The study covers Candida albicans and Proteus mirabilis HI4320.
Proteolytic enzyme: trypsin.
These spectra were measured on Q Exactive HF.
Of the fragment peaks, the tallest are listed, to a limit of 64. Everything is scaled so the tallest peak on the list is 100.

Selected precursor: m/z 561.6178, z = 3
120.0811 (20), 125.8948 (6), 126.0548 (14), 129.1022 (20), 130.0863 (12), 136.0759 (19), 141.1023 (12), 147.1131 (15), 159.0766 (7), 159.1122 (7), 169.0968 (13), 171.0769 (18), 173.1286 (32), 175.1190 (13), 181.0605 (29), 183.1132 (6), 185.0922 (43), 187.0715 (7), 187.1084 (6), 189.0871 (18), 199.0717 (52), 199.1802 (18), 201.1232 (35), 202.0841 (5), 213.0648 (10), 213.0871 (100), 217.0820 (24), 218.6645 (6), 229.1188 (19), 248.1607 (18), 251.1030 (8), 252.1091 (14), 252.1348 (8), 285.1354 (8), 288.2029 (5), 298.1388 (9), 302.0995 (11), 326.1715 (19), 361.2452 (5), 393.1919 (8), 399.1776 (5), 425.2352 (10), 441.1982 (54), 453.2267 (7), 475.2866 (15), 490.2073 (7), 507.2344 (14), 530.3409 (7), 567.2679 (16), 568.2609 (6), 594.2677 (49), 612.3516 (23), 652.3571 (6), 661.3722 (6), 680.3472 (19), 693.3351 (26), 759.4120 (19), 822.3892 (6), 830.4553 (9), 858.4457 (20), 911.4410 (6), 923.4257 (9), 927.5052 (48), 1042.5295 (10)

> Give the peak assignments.
120.0811 (immonium F); 129.1022 (y1-H2O); 130.0863 (y1-NH3); 147.1131 (y1); 189.0871 (a2); 199.0717 (b2-H2O); 217.0820 (b2); 248.1607 (y2); 298.1388 (b3-H2O); 326.1715 (int(PDL)); 361.2452 (y3); 399.1776 (int(FHN)); 441.1982 (int(PDLD)); 453.2267 (int(PAFH)); 475.2866 (y4); 567.2679 (int(PAFHN)); 612.3516 (y5); 680.3472 (int(PAFHNL)); 759.4120 (y6); 830.4553 (y7); 927.5052 (y8); 1042.5295 (y9)

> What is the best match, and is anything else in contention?
ESVPDLDPAFHNLTK
Posterior probability: 99%
Likely co-fragmented peptide: ILDADYATEVSNMSR/3 at m/z 562.27, with 175.1190 (y1); 393.1919 (y3); 507.2344 (y4); 594.2677 (y5); 693.3351 (y6); 923.4257 (y8)